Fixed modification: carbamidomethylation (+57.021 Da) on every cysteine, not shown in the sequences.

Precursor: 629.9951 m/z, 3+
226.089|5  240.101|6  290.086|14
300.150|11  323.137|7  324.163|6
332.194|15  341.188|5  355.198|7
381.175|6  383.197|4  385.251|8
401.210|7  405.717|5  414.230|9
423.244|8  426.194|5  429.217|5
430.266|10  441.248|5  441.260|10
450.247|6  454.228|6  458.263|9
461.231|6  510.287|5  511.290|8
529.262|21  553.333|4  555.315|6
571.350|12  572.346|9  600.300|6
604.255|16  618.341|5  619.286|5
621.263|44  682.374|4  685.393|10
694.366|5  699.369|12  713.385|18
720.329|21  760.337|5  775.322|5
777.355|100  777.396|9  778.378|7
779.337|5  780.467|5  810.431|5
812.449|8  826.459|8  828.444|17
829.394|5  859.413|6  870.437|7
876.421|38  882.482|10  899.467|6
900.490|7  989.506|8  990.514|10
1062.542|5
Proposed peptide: SVITGLEQALVGVCEGQK
Match probability: 0.99
Modified residues: only the fixed ones | Formula: C80H138N22O28S | Monoisotopic mass: 1886.9772 Da | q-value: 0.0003
Peaks accounted for: {"y3": 332.194, "y4": 461.231, "y5": 621.263, "y6": 720.329, "y7": 777.355, "y8": 876.421, "y9": 989.506, "b5": 458.263, "b6": 571.350, "b8": 828.444, "b9": 899.467, "y7-17": 760.337, "y8-17": 859.413, "b6-18": 553.333, "b7-18": 682.374, "b8-18": 810.431, "a5": 430.266, "y9 13C": 990.514}

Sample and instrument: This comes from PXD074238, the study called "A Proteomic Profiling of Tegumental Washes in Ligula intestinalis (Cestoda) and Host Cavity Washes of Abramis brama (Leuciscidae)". The study characterises the host–parasite interface between Ligula intestinalis plerocercoids and their fish host, the common bream. Proteomes of tegumental washes from the parasite surface and of body cavity washes from infected and uninfected bream were compared, with each sample run in duplicate. The digestion used trypsin. Tandem mass spectra were obtained on timsTOF Pro.